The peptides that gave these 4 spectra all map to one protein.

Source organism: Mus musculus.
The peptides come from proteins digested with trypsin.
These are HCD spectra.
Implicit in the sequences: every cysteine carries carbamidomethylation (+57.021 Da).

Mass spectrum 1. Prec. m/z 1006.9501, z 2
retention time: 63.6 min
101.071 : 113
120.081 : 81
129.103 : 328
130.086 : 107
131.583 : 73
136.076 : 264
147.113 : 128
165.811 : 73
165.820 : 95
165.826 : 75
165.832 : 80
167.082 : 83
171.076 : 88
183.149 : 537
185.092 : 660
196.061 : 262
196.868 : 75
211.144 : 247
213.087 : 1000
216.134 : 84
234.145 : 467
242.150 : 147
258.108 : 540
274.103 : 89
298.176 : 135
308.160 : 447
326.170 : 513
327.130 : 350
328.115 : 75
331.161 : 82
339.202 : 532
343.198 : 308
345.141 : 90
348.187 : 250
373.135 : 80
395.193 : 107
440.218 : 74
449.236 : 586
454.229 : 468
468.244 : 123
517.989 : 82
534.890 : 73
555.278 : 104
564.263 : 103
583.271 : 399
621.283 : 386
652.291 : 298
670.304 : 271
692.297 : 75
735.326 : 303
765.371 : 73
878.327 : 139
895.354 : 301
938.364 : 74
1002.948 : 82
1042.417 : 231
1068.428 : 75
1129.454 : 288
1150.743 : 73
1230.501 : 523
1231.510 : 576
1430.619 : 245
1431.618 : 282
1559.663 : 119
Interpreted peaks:
147.113	y1
234.145	y2
348.187	y3
449.236	y4
564.263	y5
621.283	y6
735.326	y7
895.354	y8
1042.417	y9
1129.454	y10
1230.501	y11
1430.619	y13
1559.663	y14
213.087	b2
326.170	b3
454.229	b4
583.271	b5
670.304	b6
129.103	y1-18
130.086	y1-17
216.134	y2-18
331.161	y3-17
878.327	y8-17
308.160	b3-18
652.291	b6-18
765.371	b7-18
1431.618	b13-18
185.092	a2
298.176	a3
555.278	a5
183.149	internal PI-28
211.144	internal PI
242.150	internal IQ
258.108	internal QE
274.103	internal GDT
327.130	internal QES-18
339.202	internal PIQ
345.141	internal QES
468.244	internal PIQE
101.071	immonium Q
120.081	immonium F
1231.510	y11 M+1
Possible sequences:
- DPIQESLTSFCNGDTNSK (prob. 99%)

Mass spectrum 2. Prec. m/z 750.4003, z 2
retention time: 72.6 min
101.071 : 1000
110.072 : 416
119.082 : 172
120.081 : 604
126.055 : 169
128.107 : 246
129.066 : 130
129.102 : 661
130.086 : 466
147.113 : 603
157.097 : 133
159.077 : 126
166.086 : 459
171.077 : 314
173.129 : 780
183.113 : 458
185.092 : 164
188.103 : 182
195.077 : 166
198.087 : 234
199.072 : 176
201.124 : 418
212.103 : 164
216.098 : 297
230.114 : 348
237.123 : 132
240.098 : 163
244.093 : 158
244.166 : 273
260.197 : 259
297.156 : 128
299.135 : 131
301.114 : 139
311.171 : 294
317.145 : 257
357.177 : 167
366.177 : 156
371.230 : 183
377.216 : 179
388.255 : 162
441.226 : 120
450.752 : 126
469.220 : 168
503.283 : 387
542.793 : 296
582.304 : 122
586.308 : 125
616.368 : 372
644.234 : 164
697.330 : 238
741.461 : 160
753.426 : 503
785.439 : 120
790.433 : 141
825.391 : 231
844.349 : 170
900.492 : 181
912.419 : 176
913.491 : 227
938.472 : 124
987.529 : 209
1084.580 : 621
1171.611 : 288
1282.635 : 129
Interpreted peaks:
147.113	y1
260.197	y2
388.255	y3
503.283	y4
616.368	y5
753.426	y6
377.216	y6^2
900.492	y7
450.752	y7^2
987.529	y8
1084.580	y9
542.793	y9^2
1171.611	y10
586.308	y10^2
201.124	b2
129.102	y1-18
130.086	y1-17
371.230	y3-17
1282.635	y11-17
183.113	b2-18
311.171	b3-18
173.129	a2
157.097	internal SP-28
185.092	internal SP
188.103	internal QS-28
198.087	internal QS-18
212.103	internal TQ-18
216.098	internal QS
230.114	internal TQ
244.093	internal DQ
299.135	internal TQS-18
317.145	internal TQS
357.177	internal LDQ
366.177	internal HLD
469.220	internal PSFH
582.304	internal PSFHL
697.330	internal PSFHLD
101.071	immonium Q
110.072	immonium H
120.081	immonium F
Possible sequences:
- VTQSPSFHLDQLK (prob. 99%)

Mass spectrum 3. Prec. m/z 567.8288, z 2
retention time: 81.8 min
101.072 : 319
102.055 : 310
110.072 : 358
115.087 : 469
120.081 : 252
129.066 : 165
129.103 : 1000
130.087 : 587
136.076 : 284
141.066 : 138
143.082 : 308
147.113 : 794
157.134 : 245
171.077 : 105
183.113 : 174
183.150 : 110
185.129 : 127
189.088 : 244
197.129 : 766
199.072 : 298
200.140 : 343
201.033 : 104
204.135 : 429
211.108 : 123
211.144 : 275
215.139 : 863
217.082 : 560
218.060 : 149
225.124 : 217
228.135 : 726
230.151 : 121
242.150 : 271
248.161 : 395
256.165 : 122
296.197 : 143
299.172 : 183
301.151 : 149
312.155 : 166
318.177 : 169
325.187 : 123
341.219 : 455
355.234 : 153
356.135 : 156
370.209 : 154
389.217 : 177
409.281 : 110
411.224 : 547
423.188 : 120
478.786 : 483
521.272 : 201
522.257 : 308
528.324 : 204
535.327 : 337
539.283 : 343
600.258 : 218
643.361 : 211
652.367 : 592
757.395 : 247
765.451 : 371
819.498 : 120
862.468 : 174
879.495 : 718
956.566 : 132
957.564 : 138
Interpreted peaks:
147.113	y1
248.161	y2
411.224	y3
539.283	y4
652.367	y5
765.451	y6
879.495	y7
143.082	b2
256.165	b3
370.209	b4
129.103	y1-18
130.087	y1-17
230.151	y2-18
521.272	y4-18
522.257	y4-17
318.177	y5-17^2
862.468	y7-17
115.087	a2
299.172	internal AIN
341.219	internal INL
355.234	internal LIQ
101.072	immonium Q
136.076	immonium Y
Possible sequences:
- AAINLIQYTK (prob. 99%)

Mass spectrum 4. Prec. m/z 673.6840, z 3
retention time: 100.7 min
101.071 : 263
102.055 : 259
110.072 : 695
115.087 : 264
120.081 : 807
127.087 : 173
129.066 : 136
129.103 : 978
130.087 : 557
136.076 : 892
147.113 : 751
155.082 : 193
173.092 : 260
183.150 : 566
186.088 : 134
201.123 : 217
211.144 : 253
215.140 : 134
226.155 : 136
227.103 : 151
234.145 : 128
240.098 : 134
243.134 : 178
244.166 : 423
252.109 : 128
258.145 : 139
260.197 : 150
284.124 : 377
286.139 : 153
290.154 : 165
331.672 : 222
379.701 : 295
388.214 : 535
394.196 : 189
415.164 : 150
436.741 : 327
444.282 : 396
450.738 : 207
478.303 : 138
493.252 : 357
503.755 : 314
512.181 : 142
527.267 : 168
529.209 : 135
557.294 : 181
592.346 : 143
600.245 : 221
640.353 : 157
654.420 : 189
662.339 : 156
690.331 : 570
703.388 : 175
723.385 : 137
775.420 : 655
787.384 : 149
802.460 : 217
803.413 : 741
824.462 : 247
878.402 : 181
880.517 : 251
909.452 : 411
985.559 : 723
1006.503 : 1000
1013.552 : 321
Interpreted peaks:
147.113	y1
260.197	y2
478.303	y4
592.346	y5
723.385	y6
909.452	y8
1006.503	y9
503.755	y9^2
690.331	b6
803.413	b7
450.738	b8^2
1013.552	b9
129.103	y1-18
130.087	y1-17
662.339	a6
775.420	a7
985.559	a9
284.124	internal PGE
415.164	internal PGEM
529.209	internal PGEMN
600.245	internal PGEMNA
101.071	immonium Q
102.055	immonium E
120.081	immonium F
136.076	immonium Y
Possible sequences:
- YGGRQQLPLPGEMNAFLK (prob. 90%)

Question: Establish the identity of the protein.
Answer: Myosin XVB (Myo15b, I7HPW8).